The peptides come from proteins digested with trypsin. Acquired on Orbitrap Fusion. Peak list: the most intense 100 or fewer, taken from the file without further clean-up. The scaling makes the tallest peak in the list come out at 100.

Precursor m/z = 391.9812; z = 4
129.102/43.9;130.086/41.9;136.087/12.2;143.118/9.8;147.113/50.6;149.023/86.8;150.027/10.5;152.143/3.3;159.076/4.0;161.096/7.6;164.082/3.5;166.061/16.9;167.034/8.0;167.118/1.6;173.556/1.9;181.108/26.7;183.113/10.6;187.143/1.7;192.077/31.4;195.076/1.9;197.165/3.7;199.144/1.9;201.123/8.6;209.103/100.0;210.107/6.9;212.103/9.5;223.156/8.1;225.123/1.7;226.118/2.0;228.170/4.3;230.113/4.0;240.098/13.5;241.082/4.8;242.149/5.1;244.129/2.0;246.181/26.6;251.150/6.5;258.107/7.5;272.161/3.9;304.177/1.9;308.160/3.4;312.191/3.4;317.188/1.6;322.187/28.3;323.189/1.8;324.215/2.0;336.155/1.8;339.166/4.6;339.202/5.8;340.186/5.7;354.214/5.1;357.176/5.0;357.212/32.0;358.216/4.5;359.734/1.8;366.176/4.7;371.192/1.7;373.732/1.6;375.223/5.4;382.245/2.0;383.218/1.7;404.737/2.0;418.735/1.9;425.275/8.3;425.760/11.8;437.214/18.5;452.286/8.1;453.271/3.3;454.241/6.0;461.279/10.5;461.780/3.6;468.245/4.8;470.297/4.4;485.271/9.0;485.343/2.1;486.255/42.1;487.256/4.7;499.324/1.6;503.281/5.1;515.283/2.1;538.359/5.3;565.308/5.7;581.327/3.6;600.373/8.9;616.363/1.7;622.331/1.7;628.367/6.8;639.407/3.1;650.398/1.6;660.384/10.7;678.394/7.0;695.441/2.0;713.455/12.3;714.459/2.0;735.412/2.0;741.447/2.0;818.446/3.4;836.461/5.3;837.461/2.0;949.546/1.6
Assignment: AHIDKLTGILQEVK
Posterior probability: 0.99
Modifications: none; Formula: C70H121N19O21; Mass error: -1.8 ppm; Intensity explained: 60%; Bonds covered: 11 of 13; Protein: Kinesin-like protein KIF1C (KIF1C, O43896); Position in protein: 835-848; Species: Homo sapiens; Neutral mass: 1563.896 Da; Order not fixed by the main ion series: A1-H2, T7-G8
Fragment assignments: y1 147.113 | y2 246.181 | y3 375.223 | y4 503.281 | y5 616.363 | b2 209.103 | b3 322.187 | b4 437.214 | b5 565.308 | b6 678.394 | b8 836.461 | b8++ 418.735 | b9 949.546 | b9+++ 317.188 | y1-H2O 129.102 | y1-NH3 130.086 | y2-H2O 228.170 | y3-H2O 357.212 | y4-H2O 485.271 | y4-NH3 486.255 | b3-H2O 304.177 | b6-H2O 660.384 | b8-H2O 818.446 | a2 181.108 | a6 650.398 | internal TG 159.076 | internal HI-CO 223.156 | internal QE-CO 230.113 | internal QE-H2O 240.098 | internal LQ 242.149 | internal DK 244.129 | internal HI 251.150 | internal QE 258.107 | internal LTG 272.161 | internal QEV-H2O 339.166 | internal QEV 357.176 | internal HID 366.176 | internal LQE 371.192 | internal IDKL 470.297 | b2 iso1 210.107 | b3 iso1 323.189 | y3-H2O iso1 358.216 | y4-NH3 iso1 487.256 | b8 iso1 837.461